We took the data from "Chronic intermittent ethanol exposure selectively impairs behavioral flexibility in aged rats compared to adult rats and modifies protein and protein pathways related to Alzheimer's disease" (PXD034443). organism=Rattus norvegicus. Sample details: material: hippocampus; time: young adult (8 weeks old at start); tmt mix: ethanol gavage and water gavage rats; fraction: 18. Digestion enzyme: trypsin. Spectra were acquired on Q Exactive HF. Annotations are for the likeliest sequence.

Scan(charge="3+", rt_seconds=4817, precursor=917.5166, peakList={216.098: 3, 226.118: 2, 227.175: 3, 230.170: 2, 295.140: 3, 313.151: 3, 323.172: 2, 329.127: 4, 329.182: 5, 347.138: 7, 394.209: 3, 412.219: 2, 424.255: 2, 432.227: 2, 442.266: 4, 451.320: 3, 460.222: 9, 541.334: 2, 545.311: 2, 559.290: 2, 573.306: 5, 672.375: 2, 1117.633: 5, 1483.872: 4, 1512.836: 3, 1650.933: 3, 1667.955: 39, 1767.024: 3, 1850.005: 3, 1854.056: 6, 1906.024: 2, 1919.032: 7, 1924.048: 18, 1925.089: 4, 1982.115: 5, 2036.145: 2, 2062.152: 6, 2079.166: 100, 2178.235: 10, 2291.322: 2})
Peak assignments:
m/z 2079.17: y17
m/z 1667.96: y12
m/z 2178.24: y18
m/z 460.22: b4
m/z 347.14: b3
m/z 1854.06: y14
m/z 2062.15: y17-NH3
m/z 573.31: b5
m/z 329.18: SQL internal
m/z 1982.12: y16
m/z 1117.63: y7
m/z 329.13: b3-H2O
m/z 1483.87: y10
m/z 1925.09: y15
m/z 442.27: SQLL internal
m/z 1767.02: y13
m/z 313.15: PGAS internal
m/z 216.10: SQ internal
m/z 1650.93: y12-NH3
m/z 451.32: y1
m/z 227.18: LL internal
m/z 545.31: a5
m/z 226.12: PQ internal
m/z 2291.32: y19
m/z 432.23: a4
m/z 672.38: b6
m/z 412.22: PGASV internal
Suggested sequence: MSQLLVPGASVPSPLRPWGPQTK[TMTpro]
Assignment confidence: confident, 99%
Other possibilities: none
Bond coverage: 12 of 22
Source protein: Synapsin-3 (Syn3, O70441)
Residues: 392-414
Protein's organism: Rattus norvegicus